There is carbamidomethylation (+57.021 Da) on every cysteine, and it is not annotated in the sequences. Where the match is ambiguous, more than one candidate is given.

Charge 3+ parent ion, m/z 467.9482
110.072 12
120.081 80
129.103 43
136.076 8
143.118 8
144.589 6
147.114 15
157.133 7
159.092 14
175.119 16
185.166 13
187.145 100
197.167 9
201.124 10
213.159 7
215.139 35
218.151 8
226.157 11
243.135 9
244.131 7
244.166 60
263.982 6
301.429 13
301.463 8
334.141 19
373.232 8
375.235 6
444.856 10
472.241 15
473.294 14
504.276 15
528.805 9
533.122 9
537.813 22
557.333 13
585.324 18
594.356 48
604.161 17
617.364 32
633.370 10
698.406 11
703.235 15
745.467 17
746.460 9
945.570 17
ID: TLLESLKLETVR (prob. 99%)
Mods: none
Elemental formula: C62H112N16O20
Matched intensity: 44%
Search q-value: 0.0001
Species: Danio rerio
Order not shown by the fragments: T1-L2, S5-L6, T10-V11
What each peak is:
y1+: 175.119
a2+: 187.145
internal-SL: 201.124
b2+: 215.139
internal-LE: 243.135
y4-NH3++: 244.131
y6++: 373.232
y3+: 375.235
y8++: 473.294
y4+: 504.276
y9-H2O++: 528.805
y9++: 537.813
y10++: 594.356
y5+: 617.364
y6+: 745.467
y8+: 945.570

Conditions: Taxon: Danio rerio. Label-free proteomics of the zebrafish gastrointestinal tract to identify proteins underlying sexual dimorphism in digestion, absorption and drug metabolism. The sample: material: gastrointestinal tract. Enzyme used for proteolysis: trypsin. Spectra from Q Exactive HF, fragmentation method HCD.